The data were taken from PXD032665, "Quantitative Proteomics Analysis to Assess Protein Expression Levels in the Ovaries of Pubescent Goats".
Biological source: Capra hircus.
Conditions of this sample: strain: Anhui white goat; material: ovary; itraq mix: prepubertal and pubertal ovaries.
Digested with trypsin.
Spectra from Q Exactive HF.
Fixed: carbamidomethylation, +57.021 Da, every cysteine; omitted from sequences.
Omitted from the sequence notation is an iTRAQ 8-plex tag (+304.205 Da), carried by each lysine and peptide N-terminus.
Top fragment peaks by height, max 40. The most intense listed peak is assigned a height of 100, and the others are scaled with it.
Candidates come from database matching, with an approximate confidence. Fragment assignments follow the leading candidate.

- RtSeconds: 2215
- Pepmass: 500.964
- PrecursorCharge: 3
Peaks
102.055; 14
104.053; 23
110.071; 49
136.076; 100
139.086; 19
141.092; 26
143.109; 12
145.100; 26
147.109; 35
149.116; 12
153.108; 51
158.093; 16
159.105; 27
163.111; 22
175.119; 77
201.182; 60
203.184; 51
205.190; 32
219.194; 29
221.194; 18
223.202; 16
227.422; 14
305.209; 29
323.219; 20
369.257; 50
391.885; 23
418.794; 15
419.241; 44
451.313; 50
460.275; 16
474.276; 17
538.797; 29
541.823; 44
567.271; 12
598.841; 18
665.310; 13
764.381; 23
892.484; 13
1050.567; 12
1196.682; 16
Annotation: 175.119 = y1, 419.241 = y3, 665.310 = y5, 764.381 = y6, 369.257 = b1 2+, 418.794 = b2 2+, 541.823 = b4 2+, 158.093 = y1-NH3, 1196.682 = b5-NH3, 598.841 = b5-NH3 2+, 104.053 = imm. M, 305.209 = whole tag
Best hit: KVMDMIR
Probability correct: 90%
Modified residues: only the fixed ones | Elemental formula: C51[13C]14H117N17[15N]2O16S2 | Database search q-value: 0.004